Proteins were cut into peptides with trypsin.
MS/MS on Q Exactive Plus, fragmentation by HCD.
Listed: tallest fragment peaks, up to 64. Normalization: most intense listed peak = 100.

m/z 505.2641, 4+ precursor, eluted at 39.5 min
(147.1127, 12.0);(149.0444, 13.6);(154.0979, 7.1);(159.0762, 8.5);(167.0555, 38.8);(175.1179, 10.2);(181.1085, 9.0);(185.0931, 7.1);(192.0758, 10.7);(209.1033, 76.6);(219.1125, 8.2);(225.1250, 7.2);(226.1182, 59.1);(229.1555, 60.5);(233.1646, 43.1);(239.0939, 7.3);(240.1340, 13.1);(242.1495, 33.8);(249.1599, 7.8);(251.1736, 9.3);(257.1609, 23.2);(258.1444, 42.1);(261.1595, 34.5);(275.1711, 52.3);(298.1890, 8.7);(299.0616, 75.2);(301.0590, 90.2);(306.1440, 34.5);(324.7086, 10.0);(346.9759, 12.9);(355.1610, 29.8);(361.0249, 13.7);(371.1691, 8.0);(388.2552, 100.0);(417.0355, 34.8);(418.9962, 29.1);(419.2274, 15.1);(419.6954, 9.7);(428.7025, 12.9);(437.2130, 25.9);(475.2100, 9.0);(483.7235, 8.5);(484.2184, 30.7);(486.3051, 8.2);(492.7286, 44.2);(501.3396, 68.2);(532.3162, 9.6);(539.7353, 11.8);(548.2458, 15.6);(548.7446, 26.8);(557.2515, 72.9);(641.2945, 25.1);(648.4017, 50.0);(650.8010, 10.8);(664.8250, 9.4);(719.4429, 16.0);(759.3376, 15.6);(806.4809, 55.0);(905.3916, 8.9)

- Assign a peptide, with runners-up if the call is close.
  - AHGKDYSPQEVSAFILQK 99%

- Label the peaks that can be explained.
  147.1127 [y1] | 159.0762 [SA internal] | 181.1085 [a2] | 185.0931 [SP internal] | 209.1033 [b2] | 219.1125 [AF internal] | 226.1182 [PQ internal] | 233.1646 [FI-CO internal] | 242.1495 [LQ internal] | 251.1736 [y4 2+] | 257.1609 [y2-H2O] | 258.1444 [y2-NH3] | 261.1595 [FI internal] | 275.1711 [y2] | 306.1440 [SAF internal] | 324.7086 [y5 2+] | 355.1610 [PQE internal] | 371.1691 [b7-H2O 2+] | 388.2552 [y3] | 419.2274 [SAFI internal] | 419.6954 [b8-H2O 2+] | 428.7025 [b8 2+] | 483.7235 [b9-H2O 2+] | 484.2184 [b9-NH3 2+] | 492.7286 [b9 2+] | 501.3396 [y4] | 548.2458 [b10-H2O 2+] | 548.7446 [b10-NH3 2+] | 557.2515 [b10 2+] | 641.2945 [b12-H2O 2+] | 648.4017 [y5] | 719.4429 [y6] | 759.3376 [b7] | 806.4809 [y7]

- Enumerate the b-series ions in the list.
  b2, b7, b8, b9 and b10.

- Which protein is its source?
  Chaperone protein DnaK (dnaK, P20442), residues 105 to 122.

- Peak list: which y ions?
  y1, y2, y3, y4, y5, y6 and y7.

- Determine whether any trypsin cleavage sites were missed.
  1, after K4.